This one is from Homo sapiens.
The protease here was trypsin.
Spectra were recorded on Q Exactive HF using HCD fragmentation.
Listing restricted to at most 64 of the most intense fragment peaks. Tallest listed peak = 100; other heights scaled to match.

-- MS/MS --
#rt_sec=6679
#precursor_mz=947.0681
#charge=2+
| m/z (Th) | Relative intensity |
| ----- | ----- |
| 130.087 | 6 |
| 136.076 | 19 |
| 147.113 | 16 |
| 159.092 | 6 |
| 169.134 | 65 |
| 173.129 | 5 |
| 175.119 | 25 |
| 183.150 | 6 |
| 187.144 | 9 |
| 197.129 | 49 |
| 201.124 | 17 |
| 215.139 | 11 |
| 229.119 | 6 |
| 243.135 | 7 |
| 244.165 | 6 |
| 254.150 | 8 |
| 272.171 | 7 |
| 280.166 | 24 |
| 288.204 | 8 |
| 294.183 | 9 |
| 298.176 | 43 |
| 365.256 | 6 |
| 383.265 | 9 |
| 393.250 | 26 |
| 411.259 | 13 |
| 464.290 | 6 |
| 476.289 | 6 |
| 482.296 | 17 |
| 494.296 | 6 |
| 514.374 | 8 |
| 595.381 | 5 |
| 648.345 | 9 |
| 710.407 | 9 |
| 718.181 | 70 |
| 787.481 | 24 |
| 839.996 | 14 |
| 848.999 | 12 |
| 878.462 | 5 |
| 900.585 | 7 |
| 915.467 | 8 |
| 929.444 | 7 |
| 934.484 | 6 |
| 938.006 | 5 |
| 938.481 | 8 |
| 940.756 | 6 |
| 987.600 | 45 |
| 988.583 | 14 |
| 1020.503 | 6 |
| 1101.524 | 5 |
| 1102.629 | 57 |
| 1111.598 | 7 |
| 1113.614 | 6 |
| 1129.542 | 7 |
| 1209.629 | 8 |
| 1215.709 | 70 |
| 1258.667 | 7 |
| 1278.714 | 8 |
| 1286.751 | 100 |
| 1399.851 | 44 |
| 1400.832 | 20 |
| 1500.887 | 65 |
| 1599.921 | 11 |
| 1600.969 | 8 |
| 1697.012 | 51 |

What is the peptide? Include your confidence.
#1 PVPVTIALDSLSWLLLR [99%]

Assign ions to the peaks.
175.119 y1+; 288.204 y2+; 514.374 y4+; 787.481 y6+; 987.600 y8+; 1102.629 y9+; 1215.709 y10+; 1286.751 y11+; 1399.851 y12+; 1500.887 y13+; 1599.921 y14+; 1697.012 y15+; 848.999 y15++; 197.129 b2+; 294.183 b3+; 393.250 b4+; 494.296 b5+; 839.996 y15-H2O++; 476.289 b5-H2O+; 169.134 a2+; 365.256 a4+; 173.129 internal-VT-CO; 187.144 internal-TI-CO; 201.124 internal-VT; 215.139 internal-TI; 229.119 internal-LD; 280.166 internal-PVT-H2O; 298.176 internal-PVT; 411.259 internal-PVTI; 482.296 internal-PVTIA; 595.381 internal-PVTIAL; 159.092 W immonium

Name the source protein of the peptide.
Elongator complex protein 5 (ELP5, Q8TE02), residues 100 to 116.